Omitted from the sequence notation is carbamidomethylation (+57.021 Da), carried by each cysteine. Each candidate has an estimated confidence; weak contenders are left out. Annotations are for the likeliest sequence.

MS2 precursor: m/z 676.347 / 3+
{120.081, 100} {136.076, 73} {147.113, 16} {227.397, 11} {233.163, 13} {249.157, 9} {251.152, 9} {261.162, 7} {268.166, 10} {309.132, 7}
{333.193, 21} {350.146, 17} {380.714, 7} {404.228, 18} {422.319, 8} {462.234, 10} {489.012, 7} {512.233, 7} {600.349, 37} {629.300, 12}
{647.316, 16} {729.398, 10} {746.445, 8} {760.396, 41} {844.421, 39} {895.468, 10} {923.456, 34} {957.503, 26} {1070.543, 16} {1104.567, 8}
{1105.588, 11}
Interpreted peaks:
| m/z | ion |
|---|---|
| 147.113 | y1+ |
| 333.193 | y2+ |
| 404.228 | y3+ |
| 600.349 | y5+ |
| 729.398 | y6+ |
| 844.421 | y7+ |
| 957.503 | y8+ |
| 1104.567 | y9+ |
| 350.146 | b3+ |
| 647.316 | b6+ |
| 760.396 | b7+ |
| 923.456 | b8+ |
| 462.234 | b8++ |
| 1070.543 | b9+ |
| 629.300 | b6-H2O+ |
| 895.468 | a8+ |
| 233.163 | FL-CO internal |
| 261.162 | FL internal |
| 268.166 | PVA internal |
| 120.081 | F immonium |
| 136.076 | Y immonium |
Proposed peptides:
#1 PDHPTVLYFLDEPVAWK (very strong, 99%)
PTMs: none | Calculated mass: 2026.0200 Da | Intensity explained: 86% | Protein match: Ribosomal small subunit pseudouridine synthase A (rsuA, P0AA45) | Observed mass: 2026.019 Da | Termini: one end was not made by the enzyme | Order not shown by the fragments: P1-H3, P4-V6, P13-V14

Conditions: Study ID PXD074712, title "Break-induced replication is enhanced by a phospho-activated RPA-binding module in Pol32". Organisms in this study: Escherichia coli and Saccharomyces cerevisiae. The sample: material: recombinant Trx-Pol32 RBM (aa 248-264) fusion protein expressed in E. coli; treatment: in vitro kinase reaction with TAP-tagged Cdc7. Enzymatic digestion was performed using trypsin. Peptides were fragmented with HCD and the spectra were recorded on Orbitrap Exploris 480.